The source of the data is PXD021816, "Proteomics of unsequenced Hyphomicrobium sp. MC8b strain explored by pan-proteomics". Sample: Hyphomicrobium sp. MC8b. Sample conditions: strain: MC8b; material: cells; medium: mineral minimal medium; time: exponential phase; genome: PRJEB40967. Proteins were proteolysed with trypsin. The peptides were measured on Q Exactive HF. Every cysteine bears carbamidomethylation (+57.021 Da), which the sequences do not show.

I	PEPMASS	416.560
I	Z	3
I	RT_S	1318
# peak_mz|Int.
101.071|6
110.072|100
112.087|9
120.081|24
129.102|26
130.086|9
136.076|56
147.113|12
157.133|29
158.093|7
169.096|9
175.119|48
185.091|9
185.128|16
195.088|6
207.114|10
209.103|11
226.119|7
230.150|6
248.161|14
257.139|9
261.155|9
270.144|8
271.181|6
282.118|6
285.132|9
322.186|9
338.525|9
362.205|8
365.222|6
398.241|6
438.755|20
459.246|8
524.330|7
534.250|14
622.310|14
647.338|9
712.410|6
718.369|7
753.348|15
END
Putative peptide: YAHFTSPIRR
P(correct): 0.90
Could also be: nothing close
Chemical formula: C57H86N18O14 | Matched intensity: 59% | Bond coverage: 6 of 9 | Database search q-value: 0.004 | Neutral mass: 1246.658 Da | Residues whose order the peaks leave open: T5-S6, P7-R9
Ion assignments: 110.072 imm H, 112.087 imm R-17, 120.081 imm F, 136.076 imm Y, 158.093 y1-17, 175.119 y1, 185.091 int SP, 207.114 a2, 209.103 int AH, 257.139 int HF-28, 271.181 y4^2, 285.132 int HF, 338.525 y8^3, 362.205 y9^3, 365.222 y6^2, 438.755 y7^2, 524.330 y4-17, 712.410 y6-17